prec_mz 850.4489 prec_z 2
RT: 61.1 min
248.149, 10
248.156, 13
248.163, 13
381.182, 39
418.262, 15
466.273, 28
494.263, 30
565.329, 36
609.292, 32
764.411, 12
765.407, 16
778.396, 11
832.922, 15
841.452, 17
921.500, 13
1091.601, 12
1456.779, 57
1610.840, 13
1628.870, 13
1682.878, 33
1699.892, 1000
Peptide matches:
1. ATAHLDGLQEVFGLTK (confidence 0.99)
Modifications: none; Bond coverage: 10 of 15; Peptide ends: one end was not made by the enzyme; Order not shown by the fragments: G7-L8, Q9-V11, G13-L14, T15-K16
Labelled peaks:
248.163  y2
381.182  b4
418.262  y4
466.273  a5
494.263  b5
565.329  y5
609.292  b6
764.411  y14²⁺
841.452  precursor-H2O²⁺
921.500  y8
1091.601  y10
1456.779  y13
1610.840  y15-H2O
1628.870  y15
1699.892  precursor

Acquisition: Cleaved with trypsin.